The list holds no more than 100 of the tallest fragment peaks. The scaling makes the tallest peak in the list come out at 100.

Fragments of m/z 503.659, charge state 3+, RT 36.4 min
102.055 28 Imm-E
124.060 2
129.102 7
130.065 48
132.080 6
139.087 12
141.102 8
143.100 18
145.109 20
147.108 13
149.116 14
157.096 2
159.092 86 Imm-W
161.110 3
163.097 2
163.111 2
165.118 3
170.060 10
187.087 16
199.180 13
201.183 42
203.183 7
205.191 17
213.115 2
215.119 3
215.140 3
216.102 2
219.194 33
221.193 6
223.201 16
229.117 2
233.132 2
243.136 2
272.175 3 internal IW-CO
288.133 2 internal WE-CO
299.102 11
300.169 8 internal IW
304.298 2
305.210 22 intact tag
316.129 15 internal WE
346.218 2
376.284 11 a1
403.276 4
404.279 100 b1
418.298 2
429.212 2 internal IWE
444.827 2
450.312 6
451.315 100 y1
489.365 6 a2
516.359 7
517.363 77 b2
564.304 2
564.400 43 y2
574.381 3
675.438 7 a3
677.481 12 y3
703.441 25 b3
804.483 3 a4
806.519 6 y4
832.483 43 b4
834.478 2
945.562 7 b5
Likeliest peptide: (itraq8)-VIWELIK(itraq8) (near certain)
Modifications: an iTRAQ 8-plex tag on the N-terminus and an iTRAQ 8-plex tag on K7
Elemental formula: C59[13C]14H121N15[15N]2O16
Theoretical neutral mass: 1507.9588 Da
Matched intensity: 61%
Taxon: Acanthochromis polyacanthus
Observed mass: 1507.955 Da

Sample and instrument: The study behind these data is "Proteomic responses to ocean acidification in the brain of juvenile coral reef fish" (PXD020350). organism=Acanthochromis polyacanthus. Sample conditions: material: whole brain; time: juvenile, 5 weeks old; extract: protein, tryptic peptides, SCX fractionated; mixed channels: control and elevated CO2 (short-term, long-term, inter-generational) for sensitive and tolerant parental phenotypes. Digest: trypsin. Acquisition instrument: Q Exactive HF.